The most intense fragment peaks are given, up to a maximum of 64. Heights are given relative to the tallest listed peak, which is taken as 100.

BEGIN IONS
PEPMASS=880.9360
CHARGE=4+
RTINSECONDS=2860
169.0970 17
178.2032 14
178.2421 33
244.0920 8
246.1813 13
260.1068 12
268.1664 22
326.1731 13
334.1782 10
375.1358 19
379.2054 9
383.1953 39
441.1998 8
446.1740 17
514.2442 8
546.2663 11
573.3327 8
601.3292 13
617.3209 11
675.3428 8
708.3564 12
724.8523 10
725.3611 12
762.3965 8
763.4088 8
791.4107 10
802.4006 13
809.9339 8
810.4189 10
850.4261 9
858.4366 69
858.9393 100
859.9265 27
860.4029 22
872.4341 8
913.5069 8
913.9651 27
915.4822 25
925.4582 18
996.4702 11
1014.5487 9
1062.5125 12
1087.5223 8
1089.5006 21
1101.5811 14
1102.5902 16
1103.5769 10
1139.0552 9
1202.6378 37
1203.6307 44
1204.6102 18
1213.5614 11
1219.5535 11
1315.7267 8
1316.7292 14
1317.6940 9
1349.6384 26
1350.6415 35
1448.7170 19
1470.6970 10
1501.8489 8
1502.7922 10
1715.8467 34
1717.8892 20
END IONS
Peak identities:
246.1813: y2
762.3965: y7
925.4582: y8
1062.5125: y9
1349.6384: y12
1448.7170: y13
724.8523: y13 2+
1715.8467: y16
858.4366: y16 2+
334.1782: b3
601.3292: b6
913.9651: y17-NH3 2+
268.1664: internal PAV
441.1998: internal DPLD
858.9393: y16 2+ isotope
1350.6415: y12 isotope
Potential peptides:
- GIYPAVDPLDSTSTM[Oxidation]LQPGIVGTEHYSTAQEVK [probable]
Modified residues: oxidation on M15; Chemical formula: C154H242N38O54S; Precursor mass error: +2.0 ppm; Intensity explained: 38%; Bonds covered: 9 of 32; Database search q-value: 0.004; Measured neutral mass: 3519.715 Da; Residues whose order the peaks leave open: G1-Y3, P4-V6, D7-Q17, P18-I20, G22-E24, S27-E31, V32-K33
Likely co-fragmented peptide: MQDAITSVINAADVQGK/2 at m/z 880.95, with b2 260.1068, y6 617.3209, y8 802.4006, y9 915.4822, y10 1014.5487, y11 1101.5811, y12 1202.6378

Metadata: The sample material stems from Pyropia haitanensis. The study asks how the intertidal red alga Neoporphyra haitanensis responds at the protein level to desiccation and rehydration cycling. Thalli were air-dried to set relative water contents and then rehydrated. These runs compare fully hydrated thalli with thalli dried to 5% relative water content, using label-free proteomics. Experimental condition: material: thalli; treatment: desiccation to 5% relative water content. Cleaved with trypsin. The instrument was Orbitrap Fusion Lumos, and the fragmentation method was HCD.